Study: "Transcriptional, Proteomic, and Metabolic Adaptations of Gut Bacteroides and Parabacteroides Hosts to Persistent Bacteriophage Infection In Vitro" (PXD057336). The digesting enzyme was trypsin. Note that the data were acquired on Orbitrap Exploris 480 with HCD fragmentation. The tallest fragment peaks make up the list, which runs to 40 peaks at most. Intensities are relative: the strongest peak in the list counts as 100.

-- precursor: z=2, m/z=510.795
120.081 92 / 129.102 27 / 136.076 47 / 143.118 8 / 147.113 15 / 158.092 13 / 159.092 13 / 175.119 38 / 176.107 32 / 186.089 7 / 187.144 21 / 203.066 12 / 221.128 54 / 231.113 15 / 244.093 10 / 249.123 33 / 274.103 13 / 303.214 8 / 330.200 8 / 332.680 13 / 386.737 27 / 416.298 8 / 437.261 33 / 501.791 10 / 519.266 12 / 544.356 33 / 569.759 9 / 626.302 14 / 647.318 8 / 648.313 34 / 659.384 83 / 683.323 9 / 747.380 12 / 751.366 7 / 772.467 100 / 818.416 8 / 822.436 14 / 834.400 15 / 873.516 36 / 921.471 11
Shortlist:
* FTIDQLKR - 99%
Monoisotopic mass: 1019.5764 Da | Share of listed intensity explained: 61% | Backbone bonds with an ion: 7 of 7 | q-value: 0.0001 | Neutral mass: 1019.575 Da | Order not shown by the fragments: none
Peak identities:
120.08,immonium F
158.09,y1-NH3
175.12,y1
221.13,a2
231.11,b2-H2O
244.09,internal DQ
249.12,b2
303.21,y2
386.74,y6++
416.30,y3
437.26,y7++
501.79,p-H2O++
544.36,y4
659.38,y5
772.47,y6
873.52,y7